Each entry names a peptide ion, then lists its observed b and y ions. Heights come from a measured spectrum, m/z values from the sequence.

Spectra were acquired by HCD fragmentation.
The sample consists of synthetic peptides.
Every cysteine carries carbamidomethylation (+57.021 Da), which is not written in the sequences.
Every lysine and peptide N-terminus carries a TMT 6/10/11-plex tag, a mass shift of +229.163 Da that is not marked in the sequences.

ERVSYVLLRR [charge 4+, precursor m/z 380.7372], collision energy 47
peak 166.114 / 1 <y2(2+)>, peak 175.119 / 100 <y1>, peak 222.656 / 2 <y3(2+)>, peak 258.161 / 33 <b2(2+)>, peak 279.198 / 2 <y4(2+)>, peak 307.695 / 4 <b3(2+)>,
peak 328.732 / 4 <y5(2+)>, peak 331.220 / 19 <y2>, peak 351.211 / 18 <b4(2+)>, peak 359.213 / 21 <b1>, peak 432.742 / 7 <b5(2+)>, peak 444.304 / 3 <y3>,
peak 453.780 / 5 <y7(2+)>, peak 503.314 / 2 <y8(2+)>, peak 557.388 / 3 <y4>, peak 673.411 / 2 <b9(2+)>, peak 701.414 / 6 <b4>, peak 864.478 / 3 <b5>

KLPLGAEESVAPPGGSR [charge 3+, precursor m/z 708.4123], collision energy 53
peak 175.119 / 48 <y1>, peak 237.127 / 8 <y5(2+)>, peak 262.151 / 6 <y2>, peak 285.653 / 2 <y6(2+)>, peak 294.218 / 100 <b1(2+)>, peak 319.172 / 6 <y3>,
peak 350.760 / 88 <b2(2+)>, peak 376.194 / 22 <y4>, peak 399.286 / 19 <b3(2+)>, peak 455.828 / 32 <b4(2+)>, peak 473.247 / 56 <y5>, peak 484.339 / 60 <b5(2+)>,
peak 519.857 / 27 <b6(2+)>, peak 570.299 / 39 <y6>, peak 584.379 / 25 <b7(2+)>, peak 587.428 / 65 <b1>, peak 641.337 / 14 <y7>, peak 648.900 / 6 <b8(2+)>,
peak 692.416 / 2 <b9(2+)>, peak 700.512 / 17 <b2>, peak 740.405 / 5 <y8>, peak 797.565 / 2 <b3>, peak 827.437 / 7 <y9>, peak 910.649 / 4 <b4>,
peak 956.480 / 2 <y10>, peak 967.670 / 3 <b5>, peak 1038.708 / 2 <b6>

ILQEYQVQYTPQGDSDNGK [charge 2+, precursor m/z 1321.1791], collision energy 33
peak 343.254 / 48 <b1>, peak 376.276 / 10 <y1>, peak 433.297 / 17 <y2>, peak 456.338 / 38 <b2>, peak 547.340 / 83 <y3>, peak 584.397 / 31 <b3>,
peak 662.367 / 10 <y4>, peak 713.440 / 52 <b4>, peak 749.399 / 66 <y5>, peak 876.503 / 31 <b5>, peak 921.448 / 28 <y7>, peak 1004.561 / 48 <b6>,
peak 1103.630 / 48 <b7>, peak 1146.559 / 100 <y9>, peak 1231.688 / 45 <b8>, peak 1247.607 / 28 <y10>, peak 1394.752 / 17 <b9>, peak 1410.670 / 17 <y11>,
peak 1495.799 / 14 <b10>, peak 1538.728 / 10 <y12>

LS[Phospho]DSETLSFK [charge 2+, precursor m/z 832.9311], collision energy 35
peak 343.254 / 58 <b1>, peak 376.276 / 100 <y1>, peak 510.253 / 6 <b2>, peak 523.344 / 38 <y2>, peak 610.376 / 56 <y3>, peak 625.280 / 20 <b3>,
peak 723.460 / 22 <y4>, peak 824.508 / 29 <y5>, peak 841.354 / 5 <b5>, peak 953.551 / 10 <y6>, peak 1040.583 / 56 <y7>, peak 1155.609 / 22 <y8>

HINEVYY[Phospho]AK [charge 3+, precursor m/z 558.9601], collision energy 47
peak 184.118 / 6 <b1(2+)>, peak 240.660 / 3 <b2(2+)>, peak 297.682 / 46 <b3(2+)>, peak 362.203 / 21 <b4(2+)>, peak 367.229 / 100 <b1>, peak 376.276 / 29 <y1>,
peak 427.207 / 2 <y4(2+)>, peak 447.313 / 39 <y2>, peak 480.313 / 27 <b2>, peak 594.356 / 23 <b3>, peak 690.343 / 15 <y3>, peak 723.399 / 22 <b4>,
peak 822.467 / 3 <b5>, peak 853.406 / 5 <y4>

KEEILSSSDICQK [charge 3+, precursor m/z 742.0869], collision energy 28
peak 294.218 / 2 <b1(2+)>, peak 332.686 / 9 <y3(2+)>, peak 358.739 / 8 <b2(2+)>, peak 376.276 / 19 <y1>, peak 389.228 / 2 <y4(2+)>, peak 423.260 / 25 <b3(2+)>,
peak 479.802 / 25 <b4(2+)>, peak 504.334 / 20 <y2>, peak 536.344 / 41 <b5(2+)>, peak 577.290 / 2 <y8(2+)>, peak 579.860 / 25 <b6(2+)>, peak 587.428 / 1 <b1>,
peak 623.376 / 17 <b7(2+)>, peak 633.832 / 1 <y9(2+)>, peak 664.365 / 44 <y3>, peak 666.892 / 10 <b8(2+)>, peak 724.406 / 100 <b9(2+)>, peak 777.449 / 19 <y4>,
peak 780.948 / 28 <b10(2+)>, peak 845.513 / 2 <b3>, peak 860.963 / 10 <b11(2+)>, peak 892.476 / 8 <y5>, peak 924.992 / 5 <b12(2+)>, peak 958.597 / 3 <b4>,
peak 979.508 / 9 <y6>, peak 1066.540 / 7 <y7>, peak 1071.681 / 3 <b5>, peak 1153.572 / 11 <y8>, peak 1158.714 / 1 <b6>, peak 1245.745 / 1 <b7>,
peak 1266.656 / 4 <y9>, peak 1379.740 / 2 <y10>, peak 1447.804 / 3 <b9>

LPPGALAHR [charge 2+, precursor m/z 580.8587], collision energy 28
peak 175.119 / 15 <y1>, peak 312.178 / 2 <y2>, peak 343.254 / 100 <b1>, peak 361.209 / 4 <y7(2+)>, peak 409.735 / 28 <y8(2+)>, peak 440.307 / 3 <b2>,
peak 624.358 / 2 <y6>, peak 665.418 / 1 <b5>, peak 721.410 / 8 <y7>, peak 818.463 / 99 <y8>, peak 849.540 / 5 <b7>, peak 986.598 / 7 <b8>

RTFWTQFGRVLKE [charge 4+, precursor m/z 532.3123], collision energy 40
peak 148.060 / 16 <y1>, peak 193.639 / 13 <b1(2+)>, peak 244.163 / 14 <b2(2+)>, peak 317.697 / 12 <b3(2+)>, peak 386.271 / 18 <b1>, peak 410.737 / 13 <b4(2+)>,
peak 461.261 / 21 <b5(2+)>, peak 465.800 / 29 <y6(2+)>, peak 470.593 / 22 <b9(3+)>, peak 505.318 / 71 <y2>, peak 525.290 / 55 <b6(2+)>, peak 539.335 / 72 <y7(2+)>,
peak 541.310 / 10 <b11(3+)>, peak 598.824 / 25 <b7(2+)>, peak 603.364 / 72 <y8(2+)>, peak 618.402 / 52 <y3>, peak 627.335 / 29 <b8(2+)>, peak 653.888 / 100 <y9(2+)>,
peak 717.471 / 26 <y4>, peak 746.927 / 34 <y10(2+)>, peak 820.467 / 19 <b4>, peak 921.514 / 14 <b5>

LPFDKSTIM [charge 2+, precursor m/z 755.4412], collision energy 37
peak 263.142 / 2 <y2>, peak 343.254 / 64 <b1>, peak 440.307 / 3 <b2>, peak 530.334 / 6 <b5(2+)>, peak 573.850 / 9 <b6(2+)>, peak 584.318 / 4 <y8(2+)>,
peak 587.375 / 4 <b3>, peak 624.374 / 27 <b7(2+)>, peak 680.916 / 11 <b8(2+)>, peak 702.402 / 27 <b4>, peak 808.480 / 35 <y5>, peak 923.507 / 9 <y6>,
peak 1070.575 / 7 <y7>, peak 1167.628 / 100 <y8>

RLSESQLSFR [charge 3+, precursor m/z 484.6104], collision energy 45
peak 175.119 / 100 <y1>, peak 193.639 / 16 <b1(2+)>, peak 293.697 / 3 <b3(2+)>, peak 322.187 / 10 <y2>, peak 358.219 / 13 <b4(2+)>, peak 401.735 / 11 <b5(2+)>,
peak 409.219 / 36 <y3>, peak 465.764 / 33 <b6(2+)>, peak 522.303 / 25 <y4>, peak 639.356 / 3 <b9(2+)>, peak 650.362 / 8 <y5>, peak 715.430 / 4 <b4>,
peak 737.394 / 13 <y6>, peak 802.462 / 5 <b5>, peak 930.521 / 7 <b6>, peak 953.469 / 5 <y8>, peak 1066.553 / 4 <y9>

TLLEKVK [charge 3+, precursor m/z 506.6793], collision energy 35
peak 331.218 / 51 <b1>, peak 376.276 / 100 <y1>, peak 416.805 / 72 <y3(2+)>, peak 444.302 / 41 <b2>, peak 475.344 / 38 <y2>, peak 481.326 / 37 <y4(2+)>,
peak 522.347 / 52 <b5(2+)>, peak 537.868 / 54 <y5(2+)>, peak 557.386 / 30 <b3>, peak 571.881 / 37 <b6(2+)>, peak 594.410 / 87 <y6(2+)>, peak 686.429 / 27 <b4>,
peak 961.645 / 5 <y4>